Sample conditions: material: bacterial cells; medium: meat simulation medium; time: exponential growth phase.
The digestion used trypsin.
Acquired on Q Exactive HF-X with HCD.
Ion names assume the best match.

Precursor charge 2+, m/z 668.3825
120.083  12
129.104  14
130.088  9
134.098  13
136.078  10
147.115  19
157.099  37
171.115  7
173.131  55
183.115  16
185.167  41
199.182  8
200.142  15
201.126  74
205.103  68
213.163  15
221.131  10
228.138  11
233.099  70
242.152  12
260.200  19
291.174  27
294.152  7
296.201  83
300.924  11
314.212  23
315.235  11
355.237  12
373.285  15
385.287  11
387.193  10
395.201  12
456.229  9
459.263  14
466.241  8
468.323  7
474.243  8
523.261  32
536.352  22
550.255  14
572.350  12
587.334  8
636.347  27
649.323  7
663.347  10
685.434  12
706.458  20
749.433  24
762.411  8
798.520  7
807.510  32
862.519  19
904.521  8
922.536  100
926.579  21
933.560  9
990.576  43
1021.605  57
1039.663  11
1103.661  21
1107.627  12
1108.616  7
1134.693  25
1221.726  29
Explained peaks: 147.115 is y1, 294.152 is y2, 395.201 is y3, 466.241 is y4, 523.261 is y5, 636.347 is y6, 749.433 is y7, 862.519 is y8, 933.560 is y9, 990.576 is y10, 1103.661 is y11, 233.099 is b2, 474.243 is b5, 587.334 is b6, 129.104 is y1-H2O, 130.088 is y1-NH3, 459.263 is y5-CH4SO, 572.350 is y6-CH4SO, 685.434 is y7-CH4SO, 798.520 is y8-CH4SO, 926.579 is y10-CH4SO, 1039.663 is y11-CH4SO, 456.229 is b5-H2O, 205.103 is a2, 242.152 is int(IGA), 355.237 is int(IGAL)
Sequence: TMIGALLLGATM[+15.9949]K
Assignment confidence: 99%
Also possible: -
Modified residues: oxidation on M12
Molecular formula: C58H106N14O17S2
Error: +15.2 ppm
Cleavages seen: 11 of 12
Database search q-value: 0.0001
Observed mass: 1334.750 Da
Likely co-fragmented peptide: ISLVDTGIYILK, 2+, precursor 667.91. Ions: 201.126 is b2, 260.200 is y2, 314.212 is b3, 373.285 is y3, 536.352 is y4, 706.458 is y6, 807.510 is y7, 922.536 is y8, 1021.605 is y9, 1134.693 is y10, 1221.726 is y11